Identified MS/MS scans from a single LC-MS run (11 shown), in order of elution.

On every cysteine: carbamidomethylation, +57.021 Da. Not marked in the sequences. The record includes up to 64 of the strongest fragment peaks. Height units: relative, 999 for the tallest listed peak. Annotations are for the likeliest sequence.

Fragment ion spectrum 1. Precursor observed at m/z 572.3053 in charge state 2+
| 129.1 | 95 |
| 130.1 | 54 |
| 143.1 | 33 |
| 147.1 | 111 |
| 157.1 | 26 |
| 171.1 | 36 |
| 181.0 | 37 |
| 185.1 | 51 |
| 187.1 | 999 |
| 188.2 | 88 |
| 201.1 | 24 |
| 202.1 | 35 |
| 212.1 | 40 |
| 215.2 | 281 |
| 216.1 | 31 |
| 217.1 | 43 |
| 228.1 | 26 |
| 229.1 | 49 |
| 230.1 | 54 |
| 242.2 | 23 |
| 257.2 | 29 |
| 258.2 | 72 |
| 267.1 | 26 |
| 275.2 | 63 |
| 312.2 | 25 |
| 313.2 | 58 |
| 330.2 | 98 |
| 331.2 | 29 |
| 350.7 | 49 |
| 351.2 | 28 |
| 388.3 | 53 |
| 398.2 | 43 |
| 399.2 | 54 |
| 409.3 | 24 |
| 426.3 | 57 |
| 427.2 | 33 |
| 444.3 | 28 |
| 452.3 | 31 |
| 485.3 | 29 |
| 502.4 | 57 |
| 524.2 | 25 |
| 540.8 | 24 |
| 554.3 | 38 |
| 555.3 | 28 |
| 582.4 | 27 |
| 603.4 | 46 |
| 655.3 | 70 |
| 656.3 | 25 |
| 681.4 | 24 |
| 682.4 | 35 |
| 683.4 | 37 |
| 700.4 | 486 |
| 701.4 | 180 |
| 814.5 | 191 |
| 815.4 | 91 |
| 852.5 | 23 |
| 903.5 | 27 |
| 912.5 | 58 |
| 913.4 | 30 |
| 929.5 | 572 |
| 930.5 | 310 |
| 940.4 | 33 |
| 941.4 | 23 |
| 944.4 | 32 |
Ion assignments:
y1	147.1
y2	275.2
y3	388.3
y4	502.4
y5	603.4
y6	700.4
y6^2	350.7
y7	814.5
y8	929.5
b2	215.2
b3	330.2
b4	444.3
y1-18	129.1
y2-18	257.2
y2-17	258.2
y4-17	485.3
y6-18	682.4
y6-17	683.4
y8-17	912.5
b3-18	312.2
b4-18	426.3
b5-17	524.2
b8-17	852.5
a2	187.1
y6 iso1	701.4
y7 iso1	815.4
y8-17 iso1	913.4
y8 iso1	930.5
What it could be:
#1 TLDNPTNIQK (99%)
Mods: none
Molecular formula: C48H82N14O18
Error: +2.5 ppm
Bonds covered: 8 of 9
Taxon: Nitrosopumilus maritimus
Precursor neutral mass: 1142.596 Da

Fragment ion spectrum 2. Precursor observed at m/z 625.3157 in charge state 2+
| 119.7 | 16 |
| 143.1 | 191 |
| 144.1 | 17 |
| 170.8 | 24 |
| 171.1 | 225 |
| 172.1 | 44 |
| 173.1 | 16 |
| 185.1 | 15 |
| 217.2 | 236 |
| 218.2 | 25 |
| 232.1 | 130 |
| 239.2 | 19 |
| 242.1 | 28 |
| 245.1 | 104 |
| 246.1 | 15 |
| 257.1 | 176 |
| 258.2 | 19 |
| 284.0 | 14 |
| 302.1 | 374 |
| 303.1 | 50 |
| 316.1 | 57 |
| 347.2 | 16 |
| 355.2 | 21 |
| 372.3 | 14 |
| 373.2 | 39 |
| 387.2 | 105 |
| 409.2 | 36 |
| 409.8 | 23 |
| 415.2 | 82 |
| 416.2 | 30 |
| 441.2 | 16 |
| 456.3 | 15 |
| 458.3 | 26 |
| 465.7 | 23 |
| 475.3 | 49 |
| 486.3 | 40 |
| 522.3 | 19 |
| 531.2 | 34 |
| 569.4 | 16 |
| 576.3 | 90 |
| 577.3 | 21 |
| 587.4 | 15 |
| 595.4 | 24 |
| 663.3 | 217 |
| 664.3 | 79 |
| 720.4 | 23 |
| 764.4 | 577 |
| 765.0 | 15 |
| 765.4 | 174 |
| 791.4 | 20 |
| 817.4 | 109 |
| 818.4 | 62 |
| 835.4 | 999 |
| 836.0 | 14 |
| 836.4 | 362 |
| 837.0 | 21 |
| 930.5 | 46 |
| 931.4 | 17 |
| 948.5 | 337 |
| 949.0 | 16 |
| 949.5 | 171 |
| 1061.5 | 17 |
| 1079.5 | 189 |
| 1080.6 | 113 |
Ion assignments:
y2	232.1
y3	347.2
y4	475.3
y5	576.3
y6	663.3
y7	764.4
y8	835.4
y9	948.5
y10	1079.5
b2	171.1
b3	302.1
b4	415.2
b5	486.3
b6	587.4
y8-18	817.4
y8-18^2	409.2
y9-18	930.5
y10-18^2	531.2
a2	143.1
a4	387.2
b4 iso1	416.2
y5 iso1	577.3
y6 iso1	664.3
y10 iso1	1080.6
What it could be:
#1 AVMIATSTQDGR (99%)
Mods: none
Molecular formula: C50H88N16O19S
Error: +2.9 ppm
Bonds covered: 9 of 11
Taxon: Nitrosopumilus maritimus
Precursor neutral mass: 1248.617 Da

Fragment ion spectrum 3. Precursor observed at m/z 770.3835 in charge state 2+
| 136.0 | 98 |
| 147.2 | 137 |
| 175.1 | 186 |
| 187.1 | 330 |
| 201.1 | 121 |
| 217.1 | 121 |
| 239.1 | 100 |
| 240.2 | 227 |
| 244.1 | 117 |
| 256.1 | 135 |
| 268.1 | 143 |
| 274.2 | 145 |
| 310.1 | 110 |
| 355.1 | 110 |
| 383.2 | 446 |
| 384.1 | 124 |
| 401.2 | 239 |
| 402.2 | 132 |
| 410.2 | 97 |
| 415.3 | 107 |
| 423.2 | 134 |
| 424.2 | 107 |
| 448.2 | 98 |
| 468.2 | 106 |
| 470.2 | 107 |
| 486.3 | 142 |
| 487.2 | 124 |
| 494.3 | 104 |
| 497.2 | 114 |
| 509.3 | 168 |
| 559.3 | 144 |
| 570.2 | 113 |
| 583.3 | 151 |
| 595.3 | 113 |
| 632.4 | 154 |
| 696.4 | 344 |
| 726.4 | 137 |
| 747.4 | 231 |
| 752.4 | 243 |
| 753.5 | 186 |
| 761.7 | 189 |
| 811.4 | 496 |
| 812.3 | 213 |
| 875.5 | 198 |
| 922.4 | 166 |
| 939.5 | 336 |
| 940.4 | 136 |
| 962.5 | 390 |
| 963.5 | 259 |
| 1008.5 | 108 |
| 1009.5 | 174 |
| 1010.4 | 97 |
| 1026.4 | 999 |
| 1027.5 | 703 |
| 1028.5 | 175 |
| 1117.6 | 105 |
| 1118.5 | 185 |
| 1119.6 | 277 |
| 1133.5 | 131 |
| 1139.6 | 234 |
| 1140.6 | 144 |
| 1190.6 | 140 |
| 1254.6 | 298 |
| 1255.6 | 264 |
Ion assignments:
y1	147.2
y2	310.1
y8	1026.4
b3	256.1
y8-18	1008.5
y8-17	1009.5
a5	486.3
Y immonium	136.0
y8-17 iso1	1010.4
y8 iso1	1027.5
What it could be:
#1 GVVEELIPDYDYK (90%)
Mods: none
Molecular formula: C71H106N14O24
Error: +1.3 ppm
Bonds covered: 4 of 12
Taxon: Nitrosopumilus maritimus
Precursor neutral mass: 1538.752 Da

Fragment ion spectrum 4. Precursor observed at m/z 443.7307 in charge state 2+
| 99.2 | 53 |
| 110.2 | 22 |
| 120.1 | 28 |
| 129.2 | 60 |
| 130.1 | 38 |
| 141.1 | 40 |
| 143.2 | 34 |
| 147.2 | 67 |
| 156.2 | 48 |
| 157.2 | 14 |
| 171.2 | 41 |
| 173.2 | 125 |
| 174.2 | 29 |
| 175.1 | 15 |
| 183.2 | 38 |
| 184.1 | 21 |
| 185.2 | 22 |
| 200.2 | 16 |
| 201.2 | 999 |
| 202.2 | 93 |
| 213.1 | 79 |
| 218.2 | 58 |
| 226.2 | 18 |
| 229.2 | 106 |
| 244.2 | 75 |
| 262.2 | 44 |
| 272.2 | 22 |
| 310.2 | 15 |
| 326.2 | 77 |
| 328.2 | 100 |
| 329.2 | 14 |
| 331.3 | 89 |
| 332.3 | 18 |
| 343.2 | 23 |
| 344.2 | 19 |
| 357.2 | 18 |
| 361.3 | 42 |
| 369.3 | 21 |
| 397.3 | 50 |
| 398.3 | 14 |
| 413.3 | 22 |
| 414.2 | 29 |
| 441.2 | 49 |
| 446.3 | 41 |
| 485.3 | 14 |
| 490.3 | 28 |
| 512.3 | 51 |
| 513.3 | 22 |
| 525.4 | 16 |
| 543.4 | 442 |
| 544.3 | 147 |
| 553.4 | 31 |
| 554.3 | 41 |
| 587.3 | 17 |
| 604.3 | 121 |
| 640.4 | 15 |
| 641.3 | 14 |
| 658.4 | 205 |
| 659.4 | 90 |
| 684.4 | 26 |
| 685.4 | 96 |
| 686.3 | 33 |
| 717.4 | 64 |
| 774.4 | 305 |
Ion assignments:
y1	147.2
y2	218.2
y3	331.3
y4	446.3
y5	543.4
y5^2	272.2
y6	658.4
b2	229.2
b4	441.2
y1-18	129.2
b3-18	326.2
a2	201.2
a4	413.3
y5 iso1	544.3
y6 iso1	659.4
What it could be:
#1 DIDPDLAK (99%)
Mods: none
Molecular formula: C38H63N9O15
Error: +2.8 ppm
Bonds covered: 6 of 7
Taxon: Nitrosopumilus maritimus
Precursor neutral mass: 885.447 Da

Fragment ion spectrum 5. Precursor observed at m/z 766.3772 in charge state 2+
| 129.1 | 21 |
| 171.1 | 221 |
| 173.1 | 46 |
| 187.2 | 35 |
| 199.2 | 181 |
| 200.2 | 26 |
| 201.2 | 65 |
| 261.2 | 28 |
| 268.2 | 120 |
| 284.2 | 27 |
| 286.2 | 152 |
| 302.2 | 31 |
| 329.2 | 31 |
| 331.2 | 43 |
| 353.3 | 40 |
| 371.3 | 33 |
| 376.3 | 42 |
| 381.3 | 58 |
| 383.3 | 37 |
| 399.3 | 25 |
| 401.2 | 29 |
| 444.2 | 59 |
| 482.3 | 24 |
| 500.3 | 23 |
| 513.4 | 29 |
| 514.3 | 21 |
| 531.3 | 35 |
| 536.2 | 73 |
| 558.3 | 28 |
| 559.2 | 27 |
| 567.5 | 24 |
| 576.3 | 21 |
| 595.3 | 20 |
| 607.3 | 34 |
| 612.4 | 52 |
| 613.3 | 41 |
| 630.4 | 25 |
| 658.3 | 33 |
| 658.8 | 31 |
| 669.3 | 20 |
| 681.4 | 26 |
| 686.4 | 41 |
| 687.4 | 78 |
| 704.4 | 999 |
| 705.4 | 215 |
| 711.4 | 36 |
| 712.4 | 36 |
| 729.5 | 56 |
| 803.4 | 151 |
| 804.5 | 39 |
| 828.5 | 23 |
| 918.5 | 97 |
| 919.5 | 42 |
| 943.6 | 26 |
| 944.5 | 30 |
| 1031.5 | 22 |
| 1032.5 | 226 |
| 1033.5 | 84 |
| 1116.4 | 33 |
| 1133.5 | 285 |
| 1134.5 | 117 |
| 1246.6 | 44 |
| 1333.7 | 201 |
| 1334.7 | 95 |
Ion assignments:
y2	261.2
y3	376.3
y4	536.2
y5	607.3
y6	704.4
y7	803.4
y8	918.5
y9	1032.5
y10	1133.5
y10^2	567.5
y11	1246.6
y12	1333.7
b2	199.2
b3	286.2
b4	399.3
b5	500.3
b7	729.5
b8	828.5
y1-18	129.1
y6-18	686.4
y6-17	687.4
y10-17	1116.4
b3-18	268.2
b4-18	381.3
b5-18	482.3
b7-18	711.4
a2	171.1
a4	371.3
y6 iso1	705.4
y7 iso1	804.5
y8 iso1	919.5
y9 iso1	1033.5
y10 iso1	1134.5
y12 iso1	1334.7
What it could be:
#1 VVSLTNDVPACDNK (99%)
Mods: only the fixed ones
Molecular formula: C63H106N18O24S
Error: +3.3 ppm
Bonds covered: 11 of 13
Taxon: Nitrosopumilus maritimus
Precursor neutral mass: 1530.740 Da

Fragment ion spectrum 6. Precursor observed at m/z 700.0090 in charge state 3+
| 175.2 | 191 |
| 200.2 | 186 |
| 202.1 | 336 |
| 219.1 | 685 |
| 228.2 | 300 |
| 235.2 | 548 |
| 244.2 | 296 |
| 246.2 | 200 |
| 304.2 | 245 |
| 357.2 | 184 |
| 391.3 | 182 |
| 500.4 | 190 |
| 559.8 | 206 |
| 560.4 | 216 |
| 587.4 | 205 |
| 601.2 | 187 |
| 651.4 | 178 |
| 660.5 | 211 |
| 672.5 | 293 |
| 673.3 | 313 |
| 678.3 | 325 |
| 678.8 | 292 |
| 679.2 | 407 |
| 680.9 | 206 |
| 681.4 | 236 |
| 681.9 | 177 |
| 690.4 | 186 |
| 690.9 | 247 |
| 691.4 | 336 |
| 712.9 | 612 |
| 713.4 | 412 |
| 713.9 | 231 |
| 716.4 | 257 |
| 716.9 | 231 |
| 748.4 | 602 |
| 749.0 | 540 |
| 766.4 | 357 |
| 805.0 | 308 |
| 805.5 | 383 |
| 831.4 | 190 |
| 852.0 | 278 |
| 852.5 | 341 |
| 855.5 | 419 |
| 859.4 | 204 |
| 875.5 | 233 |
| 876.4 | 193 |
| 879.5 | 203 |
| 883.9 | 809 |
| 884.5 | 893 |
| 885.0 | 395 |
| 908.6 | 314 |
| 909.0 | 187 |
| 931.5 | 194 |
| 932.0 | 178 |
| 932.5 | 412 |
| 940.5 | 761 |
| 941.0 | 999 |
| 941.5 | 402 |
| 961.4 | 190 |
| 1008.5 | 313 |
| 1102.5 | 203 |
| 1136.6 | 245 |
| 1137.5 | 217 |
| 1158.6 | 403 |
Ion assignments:
y7	713.4
y15^2	712.9
y16^2	748.4
y17^2	805.0
y18^2	855.5
y20^2	940.5
b2	219.1
y3-17	244.2
b17-18^2	831.4
a3	304.2
y19^2 or b18^2	883.9
What it could be:
#1 AM[Oxidation]IGTLAGGGASERPFM[Oxidation]SAGGK (90%)
Mods: oxidation on M2 and oxidation on M17
Molecular formula: C87H144N26O30S2
Error: +3.3 ppm
Bonds covered: 6 of 21
Taxon: Nitrosopumilus maritimus
Precursor neutral mass: 2097.005 Da

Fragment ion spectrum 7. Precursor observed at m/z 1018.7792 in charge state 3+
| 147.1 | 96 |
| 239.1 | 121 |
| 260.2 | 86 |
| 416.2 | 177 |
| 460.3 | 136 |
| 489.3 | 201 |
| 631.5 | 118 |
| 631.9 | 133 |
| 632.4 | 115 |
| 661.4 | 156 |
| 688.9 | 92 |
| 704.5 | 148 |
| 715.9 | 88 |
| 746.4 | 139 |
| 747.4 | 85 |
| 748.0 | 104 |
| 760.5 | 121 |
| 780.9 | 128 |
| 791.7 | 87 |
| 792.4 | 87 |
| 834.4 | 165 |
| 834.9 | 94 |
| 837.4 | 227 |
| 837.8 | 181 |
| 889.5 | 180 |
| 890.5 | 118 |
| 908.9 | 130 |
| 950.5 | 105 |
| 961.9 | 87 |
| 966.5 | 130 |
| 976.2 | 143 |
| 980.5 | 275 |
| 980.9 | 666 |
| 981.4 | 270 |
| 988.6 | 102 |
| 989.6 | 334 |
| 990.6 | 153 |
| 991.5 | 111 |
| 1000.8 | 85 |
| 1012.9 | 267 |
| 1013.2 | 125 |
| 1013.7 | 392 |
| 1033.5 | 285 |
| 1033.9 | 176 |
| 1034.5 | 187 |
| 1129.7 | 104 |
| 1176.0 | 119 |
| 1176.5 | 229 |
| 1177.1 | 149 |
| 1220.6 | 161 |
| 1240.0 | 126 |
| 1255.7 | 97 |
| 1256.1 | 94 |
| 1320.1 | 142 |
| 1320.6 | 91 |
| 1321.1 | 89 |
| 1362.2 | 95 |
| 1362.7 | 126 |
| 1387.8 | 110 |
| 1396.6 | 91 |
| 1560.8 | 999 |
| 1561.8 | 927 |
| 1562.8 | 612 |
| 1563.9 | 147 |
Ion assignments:
y1	147.1
y4	416.2
y6	704.5
y9	989.6
y13	1387.8
y23^2	1255.7
y23^3	837.8
y26^3	961.9
y27^3	980.9
b13	1396.6
b18^2	976.2
b19^2	1033.5
b22^2	1176.0
b23^2	1240.0
b24^2	1320.1
b15^2 or b8-18	834.4
parent-18^3	1012.9
y9 iso1	990.6
What it could be:
#1 DGCPDSYGTGDRDRDGIIDGLDQCPTAK (90%)
Mods: only the fixed ones
Molecular formula: C122H192N38O50S2
Error: +2.2 ppm
Bonds covered: 11 of 27
Taxon: Nitrosopumilus maritimus
Precursor neutral mass: 3053.316 Da

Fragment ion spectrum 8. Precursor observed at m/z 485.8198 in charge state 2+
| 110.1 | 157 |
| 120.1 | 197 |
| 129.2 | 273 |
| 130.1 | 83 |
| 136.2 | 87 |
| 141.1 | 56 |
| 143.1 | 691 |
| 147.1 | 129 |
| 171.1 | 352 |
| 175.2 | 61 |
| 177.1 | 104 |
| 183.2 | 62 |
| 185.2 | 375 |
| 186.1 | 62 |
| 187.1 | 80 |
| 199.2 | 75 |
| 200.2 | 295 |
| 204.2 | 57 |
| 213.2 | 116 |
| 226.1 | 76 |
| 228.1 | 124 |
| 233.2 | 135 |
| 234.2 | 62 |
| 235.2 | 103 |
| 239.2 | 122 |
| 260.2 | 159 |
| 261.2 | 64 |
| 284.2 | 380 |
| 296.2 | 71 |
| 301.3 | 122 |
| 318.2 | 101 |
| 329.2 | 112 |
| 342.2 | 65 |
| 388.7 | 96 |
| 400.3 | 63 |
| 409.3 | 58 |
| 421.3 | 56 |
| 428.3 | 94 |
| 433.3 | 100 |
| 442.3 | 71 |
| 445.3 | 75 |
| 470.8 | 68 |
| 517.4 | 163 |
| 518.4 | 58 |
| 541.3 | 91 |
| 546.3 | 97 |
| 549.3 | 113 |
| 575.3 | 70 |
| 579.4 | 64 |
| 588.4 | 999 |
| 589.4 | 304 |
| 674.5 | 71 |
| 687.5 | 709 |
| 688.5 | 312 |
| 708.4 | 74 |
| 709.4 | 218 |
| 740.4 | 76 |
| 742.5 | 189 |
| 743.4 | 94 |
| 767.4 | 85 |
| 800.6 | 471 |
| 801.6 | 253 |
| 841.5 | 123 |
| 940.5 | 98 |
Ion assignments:
y1	147.1
y2	260.2
y5	517.4
y6	588.4
y7	687.5
y8	800.6
b2	171.1
b3	284.2
b6	541.3
y1-18	129.2
a2	143.1
y5 iso1	518.4
y6 iso1	589.4
y7 iso1	688.5
y8 iso1	801.6
What it could be:
#1 GILVASGIIK (99%)
Mods: none
Molecular formula: C45H83N11O12
Error: +2.9 ppm
Bonds covered: 7 of 9
Taxon: Nitrosopumilus maritimus
Precursor neutral mass: 969.625 Da

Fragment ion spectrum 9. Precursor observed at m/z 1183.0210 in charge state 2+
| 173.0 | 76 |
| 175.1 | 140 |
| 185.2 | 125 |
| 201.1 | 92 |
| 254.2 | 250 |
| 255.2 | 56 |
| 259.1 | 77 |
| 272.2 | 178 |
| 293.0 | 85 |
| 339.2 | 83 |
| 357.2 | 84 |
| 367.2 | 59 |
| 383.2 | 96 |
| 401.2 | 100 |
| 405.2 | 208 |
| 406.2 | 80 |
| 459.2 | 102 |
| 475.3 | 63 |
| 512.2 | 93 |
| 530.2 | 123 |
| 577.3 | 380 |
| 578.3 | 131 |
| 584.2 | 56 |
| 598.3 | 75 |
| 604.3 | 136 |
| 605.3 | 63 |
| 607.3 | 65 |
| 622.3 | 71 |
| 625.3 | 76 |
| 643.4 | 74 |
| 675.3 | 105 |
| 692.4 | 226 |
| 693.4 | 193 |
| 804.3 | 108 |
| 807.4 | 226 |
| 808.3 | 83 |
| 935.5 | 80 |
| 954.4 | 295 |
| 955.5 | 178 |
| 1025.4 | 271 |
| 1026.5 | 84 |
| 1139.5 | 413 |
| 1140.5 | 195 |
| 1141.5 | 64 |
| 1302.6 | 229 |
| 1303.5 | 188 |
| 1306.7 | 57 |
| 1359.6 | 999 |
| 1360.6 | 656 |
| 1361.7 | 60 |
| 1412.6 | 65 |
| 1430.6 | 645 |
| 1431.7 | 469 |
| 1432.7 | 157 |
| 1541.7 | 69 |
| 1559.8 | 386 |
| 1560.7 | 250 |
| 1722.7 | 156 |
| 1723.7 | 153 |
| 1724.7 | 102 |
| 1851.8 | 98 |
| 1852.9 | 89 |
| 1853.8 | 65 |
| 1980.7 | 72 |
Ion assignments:
y1	175.1
y3	405.2
y5	577.3
y6	692.4
y7	807.4
y8	954.4
y9	1025.4
y10	1139.5
y11	1302.6
y12	1359.6
y13	1430.6
y14	1559.8
y15	1722.7
y16	1851.8
y17	1980.7
b2	185.2
b3	272.2
b6	643.4
b8	935.5
y6-17	675.3
y13-18	1412.6
b3-18	254.2
b4-18	367.2
b6-18	625.3
a4	357.2
y3 iso1	406.2
y5 iso1	578.3
y7 iso1	808.3
y8 iso1	955.5
y9 iso1	1026.5
y10 iso1	1140.5
y11 iso1	1303.5
y12 iso1	1360.6
y13 iso1	1431.7
y14 iso1	1560.7
y15 iso1	1723.7
y16 iso1	1852.9
What it could be:
#1 IASIEEYEAGYNAFDDGDMVR (99%)
Mods: none
Molecular formula: C102H149N25O38S
Error: +2.5 ppm
Bonds covered: 17 of 20
Taxon: Nitrosopumilus maritimus
Precursor neutral mass: 2364.027 Da

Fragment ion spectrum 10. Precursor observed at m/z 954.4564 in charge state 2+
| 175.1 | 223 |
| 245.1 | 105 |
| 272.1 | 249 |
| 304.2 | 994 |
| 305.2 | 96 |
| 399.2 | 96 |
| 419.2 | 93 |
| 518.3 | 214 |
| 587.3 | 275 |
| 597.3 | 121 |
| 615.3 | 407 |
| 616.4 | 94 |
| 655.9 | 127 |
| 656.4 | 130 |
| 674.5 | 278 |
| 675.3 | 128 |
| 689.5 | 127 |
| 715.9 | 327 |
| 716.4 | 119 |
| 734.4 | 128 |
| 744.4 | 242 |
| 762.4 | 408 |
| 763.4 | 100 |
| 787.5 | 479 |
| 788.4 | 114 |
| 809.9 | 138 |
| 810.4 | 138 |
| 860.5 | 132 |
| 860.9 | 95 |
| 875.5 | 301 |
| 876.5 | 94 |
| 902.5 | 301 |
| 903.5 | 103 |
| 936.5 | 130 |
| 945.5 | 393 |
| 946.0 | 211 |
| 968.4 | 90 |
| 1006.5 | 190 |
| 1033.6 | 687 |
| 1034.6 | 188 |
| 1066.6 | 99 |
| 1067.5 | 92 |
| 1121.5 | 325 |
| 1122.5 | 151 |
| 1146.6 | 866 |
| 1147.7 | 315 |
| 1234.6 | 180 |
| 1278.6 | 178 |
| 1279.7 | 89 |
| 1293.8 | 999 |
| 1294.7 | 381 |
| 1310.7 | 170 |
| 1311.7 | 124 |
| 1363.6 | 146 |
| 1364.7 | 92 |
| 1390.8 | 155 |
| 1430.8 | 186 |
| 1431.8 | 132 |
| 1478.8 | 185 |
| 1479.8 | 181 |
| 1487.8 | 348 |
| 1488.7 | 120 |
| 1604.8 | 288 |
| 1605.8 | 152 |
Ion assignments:
y1	175.1
y2	304.2
y3	419.2
y4	518.3
y6	674.5
y7	787.5
y8	902.5
y9	1033.6
y10	1146.6
y11	1293.8
y12	1430.8
y12^2	715.9
y13	1487.8
y14^2	809.9
y15^2	860.5
b6	615.3
b7	762.4
b8	875.5
b9	1006.5
b10	1121.5
b11	1234.6
b13	1390.8
b15	1604.8
y6-18	656.4
b3-18	272.1
b6-18	597.3
a6	587.3
a7	734.4
b7-18 or y13^2	744.4
parent-18^2	945.5
b6 iso1	616.4
y6 iso1	675.3
b7 iso1	763.4
y7 iso1	788.4
b8 iso1	876.5
y8 iso1	903.5
y9 iso1	1034.6
b10 iso1	1122.5
y10 iso1	1147.7
y11 iso1	1294.7
y12 iso1	1431.8
y13 iso1	1488.7
b15 iso1	1605.8
What it could be:
#1 STTMGHFLMDLGVVDER (99%)
Mods: none
Molecular formula: C81H130N22O27S2
Error: +3.4 ppm
Bonds covered: 14 of 16
Taxon: Nitrosopumilus maritimus
Precursor neutral mass: 1906.898 Da

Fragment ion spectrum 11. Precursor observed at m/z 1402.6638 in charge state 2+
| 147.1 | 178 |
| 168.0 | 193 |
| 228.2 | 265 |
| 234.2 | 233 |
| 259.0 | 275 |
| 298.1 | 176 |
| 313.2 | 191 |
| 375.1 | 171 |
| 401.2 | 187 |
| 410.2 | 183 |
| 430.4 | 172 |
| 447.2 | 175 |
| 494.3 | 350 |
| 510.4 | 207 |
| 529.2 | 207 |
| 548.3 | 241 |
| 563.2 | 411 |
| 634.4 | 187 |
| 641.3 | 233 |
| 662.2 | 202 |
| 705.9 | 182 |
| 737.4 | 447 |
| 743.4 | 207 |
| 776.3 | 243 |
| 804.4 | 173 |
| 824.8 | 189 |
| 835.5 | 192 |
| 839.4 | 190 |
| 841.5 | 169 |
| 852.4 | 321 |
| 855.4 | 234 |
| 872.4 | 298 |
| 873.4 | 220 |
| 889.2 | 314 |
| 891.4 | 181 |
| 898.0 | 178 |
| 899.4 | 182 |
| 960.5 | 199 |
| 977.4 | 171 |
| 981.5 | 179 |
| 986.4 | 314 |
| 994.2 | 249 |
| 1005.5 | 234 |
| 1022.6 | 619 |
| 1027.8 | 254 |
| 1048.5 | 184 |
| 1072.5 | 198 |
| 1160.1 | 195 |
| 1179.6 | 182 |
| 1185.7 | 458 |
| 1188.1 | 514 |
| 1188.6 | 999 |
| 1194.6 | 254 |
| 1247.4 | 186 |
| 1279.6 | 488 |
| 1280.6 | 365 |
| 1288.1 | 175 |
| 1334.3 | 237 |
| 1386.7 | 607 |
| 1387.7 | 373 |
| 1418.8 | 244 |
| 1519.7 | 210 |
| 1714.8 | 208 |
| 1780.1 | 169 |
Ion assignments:
y1	147.1
y2	234.2
y4	494.3
y6	737.4
y7	852.4
y9	1022.6
y10	1185.7
y12	1386.7
y13^2	743.4
y15	1714.8
y21^2	1188.1
b4	430.4
b9	977.4
b13	1418.8
y7-17	835.5
y9-17	1005.5
b3-18	298.1
b5-17	510.4
b6-17	641.3
b9-17	960.5
b10-18	1072.5
y12 iso1	1387.7
What it could be:
#1 TTLNPMGFDIDNVSNYGLDENFISK (99%)
Mods: none
Molecular formula: C123H186N30O43S
Error: +4.3 ppm
Bonds covered: 12 of 24
Taxon: Nitrosopumilus maritimus
Precursor neutral mass: 2803.313 Da

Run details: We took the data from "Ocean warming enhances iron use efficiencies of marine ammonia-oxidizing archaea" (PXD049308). This sample is of Nitrosopumilus maritimus SCM1 origin. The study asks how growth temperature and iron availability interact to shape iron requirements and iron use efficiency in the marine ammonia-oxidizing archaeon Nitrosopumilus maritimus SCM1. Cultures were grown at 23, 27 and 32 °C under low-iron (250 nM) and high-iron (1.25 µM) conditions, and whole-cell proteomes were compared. Conditions of this sample: strain: SCM1; material: whole cells; medium: trace metal clean medium with 1 mM ammonia. Proteolysis was carried out with trypsin. Instrument = Orbitrap Fusion. Fragment tolerance: 0.5 m/z.